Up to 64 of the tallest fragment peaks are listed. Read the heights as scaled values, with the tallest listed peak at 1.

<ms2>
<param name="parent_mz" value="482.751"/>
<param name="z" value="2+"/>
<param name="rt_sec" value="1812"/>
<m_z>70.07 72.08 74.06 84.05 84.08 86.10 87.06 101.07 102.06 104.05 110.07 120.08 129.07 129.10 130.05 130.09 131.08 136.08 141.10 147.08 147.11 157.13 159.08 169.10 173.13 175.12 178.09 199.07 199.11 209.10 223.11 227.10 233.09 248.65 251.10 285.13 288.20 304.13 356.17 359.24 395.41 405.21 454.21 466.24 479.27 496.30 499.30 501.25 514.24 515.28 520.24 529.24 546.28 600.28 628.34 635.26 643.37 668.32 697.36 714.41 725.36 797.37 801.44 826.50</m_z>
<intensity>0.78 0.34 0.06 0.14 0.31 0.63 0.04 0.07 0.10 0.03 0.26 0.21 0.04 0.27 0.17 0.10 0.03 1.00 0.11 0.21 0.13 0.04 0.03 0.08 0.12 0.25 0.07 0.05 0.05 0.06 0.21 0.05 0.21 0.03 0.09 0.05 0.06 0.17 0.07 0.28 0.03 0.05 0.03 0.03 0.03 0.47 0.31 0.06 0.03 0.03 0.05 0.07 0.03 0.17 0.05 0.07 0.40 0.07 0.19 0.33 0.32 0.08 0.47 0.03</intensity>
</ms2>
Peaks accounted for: 86.10 [L/I immonium], 110.07 [H immonium], 120.08 [F immonium], 131.08 [internal SA-28], 136.08 [Y immonium], 159.08 [internal SA], 175.12 [y1], 209.10 [internal HA], 223.11 [a2], 233.09 [b2-18], 248.65 [y4^2+], 251.10 [b2], 285.13 [internal FH], 288.20 [y2], 304.13 [b3-18], 356.17 [internal AFH], 359.24 [y3], 479.27 [y4-17], 496.30 [y4], 643.37 [y5], 714.41 [y6], 801.44 [y7]
Leading candidate: YSAFHAIR 0.90
Mods: none | Chemical formula: C45H65N13O11 | Monoisotopic mass: 963.4926 Da | Share of listed intensity explained: 51% | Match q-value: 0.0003 | Precursor neutral mass: 963.487 Da | Stretches of unproven order: none

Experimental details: Derived from Schistosoma mansoni. Experimental condition: material: esophageal fragment; time: adult, 45 days after mouse infection. Proteolytic enzyme: trypsin.